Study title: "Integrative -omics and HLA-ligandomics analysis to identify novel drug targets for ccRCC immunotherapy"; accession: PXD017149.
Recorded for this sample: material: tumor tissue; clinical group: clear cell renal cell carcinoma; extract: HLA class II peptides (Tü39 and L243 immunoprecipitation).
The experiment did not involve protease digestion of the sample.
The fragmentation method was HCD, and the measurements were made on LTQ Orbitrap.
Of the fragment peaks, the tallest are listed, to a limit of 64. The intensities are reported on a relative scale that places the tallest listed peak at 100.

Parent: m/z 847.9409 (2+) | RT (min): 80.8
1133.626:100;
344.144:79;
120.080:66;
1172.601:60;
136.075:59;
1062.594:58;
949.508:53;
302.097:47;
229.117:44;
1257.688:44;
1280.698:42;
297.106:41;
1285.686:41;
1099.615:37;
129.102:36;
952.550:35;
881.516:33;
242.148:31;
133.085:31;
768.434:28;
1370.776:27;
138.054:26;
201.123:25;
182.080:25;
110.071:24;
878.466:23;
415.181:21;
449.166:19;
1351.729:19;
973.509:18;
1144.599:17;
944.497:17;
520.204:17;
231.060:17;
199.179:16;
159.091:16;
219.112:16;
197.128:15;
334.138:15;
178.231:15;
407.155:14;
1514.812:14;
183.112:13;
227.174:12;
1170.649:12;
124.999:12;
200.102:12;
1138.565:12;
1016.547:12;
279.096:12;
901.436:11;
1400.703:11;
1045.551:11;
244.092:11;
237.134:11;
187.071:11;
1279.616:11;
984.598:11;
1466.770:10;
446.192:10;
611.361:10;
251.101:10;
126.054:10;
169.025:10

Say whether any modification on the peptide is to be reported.
No modification to report.

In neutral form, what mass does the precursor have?
The m/z less the proton mass (1.00728), all multiplied by 2, is 1693.867 Da.

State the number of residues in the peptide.
15 amino acid residues.

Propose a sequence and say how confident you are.
IDDAFALARAQLLDY, probability 0.99

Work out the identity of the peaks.
182.08	y1
297.11	y2
878.47	y7
949.51	y8
1062.59	y9
1133.63	y10
1280.70	y11
1351.73	y12
1466.77	y13
229.12	b2
344.14	b3
415.18	b4
973.51	b9
1172.60	b11
1285.69	b12
279.10	y2-H2O
1045.55	y9-NH3
201.12	a2
1144.60	a11
1257.69	a12
187.07	DA internal
199.18	LL-CO internal
200.10	AQ internal
219.11	AF internal
227.17	LL internal
231.06	DD internal
242.15	QL internal
302.10	DDA internal
334.14	DAF internal
449.17	DDAF internal
120.08	imm(F)
136.08	imm(Y)

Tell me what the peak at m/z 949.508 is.
The ion at m/z 949.508 is y8, corresponding to the last 8 residues (ARAQLLDY), charge 1+.

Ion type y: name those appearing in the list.
y1, y2, y7, y8, y9, y10, y11, y12 and y13.